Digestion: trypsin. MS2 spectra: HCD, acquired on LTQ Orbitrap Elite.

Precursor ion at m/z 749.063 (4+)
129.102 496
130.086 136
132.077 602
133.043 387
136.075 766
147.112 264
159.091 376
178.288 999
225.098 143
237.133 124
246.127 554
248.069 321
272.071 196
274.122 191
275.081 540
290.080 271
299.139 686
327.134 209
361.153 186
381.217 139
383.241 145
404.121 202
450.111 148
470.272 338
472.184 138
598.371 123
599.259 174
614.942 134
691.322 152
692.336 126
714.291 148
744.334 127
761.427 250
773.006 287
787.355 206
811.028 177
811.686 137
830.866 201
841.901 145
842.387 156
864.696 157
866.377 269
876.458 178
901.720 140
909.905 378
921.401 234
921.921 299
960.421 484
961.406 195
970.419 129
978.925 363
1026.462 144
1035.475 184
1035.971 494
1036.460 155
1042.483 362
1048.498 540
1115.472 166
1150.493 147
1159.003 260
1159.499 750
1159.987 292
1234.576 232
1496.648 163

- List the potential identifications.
  NC[+57.0215]EC[+57.0215]LSC[+57.0215]IDC[+57.0215]GKDFWGDDYKSHVK
Confidence: near certain
Other possibilities: -

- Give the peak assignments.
  129.102: y1-H2O
130.086: y1-NH3
133.043: imm. C(cam)
136.075: imm. Y
147.112: y1
159.091: imm. W
275.081: b2
361.153: internal C[+57.0215]LS
381.217: y6(2+)
383.241: y3
404.121: b3
450.111: internal C[+57.0215]EC[+57.0215]
470.272: y4
598.371: y5
691.322: y11(2+)
761.427: y6
773.006: y19(3+)
876.458: y7
921.401: y15(2+)
970.419: y16-NH3(2+)
978.925: y16(2+)
1026.462: y17-H2O(2+)
1035.475: y17(2+)
1048.498: y9
1115.472: y18(2+)
1150.493: y19-NH3(2+)
1159.003: y19(2+)
1234.576: y10